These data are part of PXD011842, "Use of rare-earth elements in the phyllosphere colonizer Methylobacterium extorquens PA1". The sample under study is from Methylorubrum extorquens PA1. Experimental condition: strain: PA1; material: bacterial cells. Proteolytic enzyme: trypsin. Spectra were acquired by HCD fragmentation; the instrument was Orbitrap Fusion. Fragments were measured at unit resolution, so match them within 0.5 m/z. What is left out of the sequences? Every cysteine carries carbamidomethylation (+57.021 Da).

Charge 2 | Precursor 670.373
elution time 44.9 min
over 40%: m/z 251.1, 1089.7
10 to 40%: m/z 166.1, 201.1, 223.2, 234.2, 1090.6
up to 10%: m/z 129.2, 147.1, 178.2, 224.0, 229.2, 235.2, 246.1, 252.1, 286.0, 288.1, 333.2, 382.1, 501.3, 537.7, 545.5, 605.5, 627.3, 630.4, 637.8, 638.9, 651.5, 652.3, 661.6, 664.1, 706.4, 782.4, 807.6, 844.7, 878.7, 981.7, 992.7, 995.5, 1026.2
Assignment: LHPNATFVVDVK
Conf.: 99%
PTMs: none | Formula: C62H98N16O17 | Share of listed intensity explained: 59% | Backbone bonds with an ion: 6 of 11 | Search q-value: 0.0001 | Precursor neutral mass: 1338.731 Da | Residues whose order the peaks leave open: L1-H2, N4-A5, F7-D10
Marked peaks:
129.2  y_1-H2O
147.1  y_1
223.2  a_2
229.2  y_2-NH3
246.1  y_2
251.1  b_2
545.5  y_10++
661.6  p-H2O++
706.4  y_6
807.6  y_7
992.7  y_9
1089.7  y_10
1090.6  y_10 M+1